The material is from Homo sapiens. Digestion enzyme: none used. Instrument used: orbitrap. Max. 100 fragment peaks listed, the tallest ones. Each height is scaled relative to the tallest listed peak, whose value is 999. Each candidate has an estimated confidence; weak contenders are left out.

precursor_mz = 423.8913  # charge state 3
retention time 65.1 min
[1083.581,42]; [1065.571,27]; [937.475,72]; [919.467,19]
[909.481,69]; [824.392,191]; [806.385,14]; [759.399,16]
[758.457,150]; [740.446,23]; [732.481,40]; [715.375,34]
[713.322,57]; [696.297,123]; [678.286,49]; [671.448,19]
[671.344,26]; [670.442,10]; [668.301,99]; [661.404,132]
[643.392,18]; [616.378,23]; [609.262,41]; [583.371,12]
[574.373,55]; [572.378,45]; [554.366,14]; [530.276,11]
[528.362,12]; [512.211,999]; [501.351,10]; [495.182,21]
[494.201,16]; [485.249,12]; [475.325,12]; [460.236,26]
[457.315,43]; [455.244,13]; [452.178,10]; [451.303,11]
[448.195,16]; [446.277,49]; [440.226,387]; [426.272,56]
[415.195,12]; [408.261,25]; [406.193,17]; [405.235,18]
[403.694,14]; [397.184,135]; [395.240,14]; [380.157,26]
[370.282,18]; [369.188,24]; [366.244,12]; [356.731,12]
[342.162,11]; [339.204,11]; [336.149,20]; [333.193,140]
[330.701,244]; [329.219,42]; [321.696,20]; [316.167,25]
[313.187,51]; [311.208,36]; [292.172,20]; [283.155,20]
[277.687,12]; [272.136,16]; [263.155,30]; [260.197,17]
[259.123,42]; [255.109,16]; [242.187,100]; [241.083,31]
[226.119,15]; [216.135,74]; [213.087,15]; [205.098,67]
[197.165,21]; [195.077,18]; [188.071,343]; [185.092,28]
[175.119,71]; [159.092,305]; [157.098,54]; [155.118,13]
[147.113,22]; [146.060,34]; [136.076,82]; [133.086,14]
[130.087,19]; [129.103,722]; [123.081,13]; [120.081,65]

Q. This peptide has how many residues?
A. Residues: 10.

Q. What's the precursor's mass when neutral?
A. 1268.652 Da = 3 × (m/z − 1.00728).

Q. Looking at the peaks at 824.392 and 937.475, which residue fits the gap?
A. They sit 113.083 apart, and that matches leucine or isoleucine (L/I) (residue mass 113.084).

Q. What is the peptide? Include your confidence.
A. [Gln->pyro-Glu]-QERDPSKIKW
Certainty: 99%

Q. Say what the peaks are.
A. 157.10 is int. PS-CO, 159.09 is imm W, 185.09 is int. PS, 205.10 is y1, 213.09 is a2, 216.14 is int. SK, 241.08 is b2, 242.19 is int. KI, 272.14 is int. RD, 311.21 is int. SKI-H2O, 313.19 is int. PSK, 316.17 is y2-NH3, 329.22 is int. SKI, 333.19 is y2, 369.19 is a3, 370.28 is int. KIK, 380.16 is b3-NH3, 397.18 is b3, 403.69 is b7-H2O++, 426.27 is int. PSKI, 446.28 is y3, 457.32 is int. SKIK, 460.24 is b8-H2O++, 494.20 is b4-H2O, 495.18 is b4-NH3, 512.21 is b4, 554.37 is int. PSKIK, 574.37 is y4, 609.26 is b5, 643.39 is y5-H2O, 661.40 is y5, 668.30 is a6, 678.29 is b6-H2O, 696.30 is b6, 740.45 is y6-H2O, 758.46 is y6, 806.39 is b7-H2O, 824.39 is b7, 909.48 is a8, 919.47 is b8-H2O, 937.48 is b8, 1065.57 is b9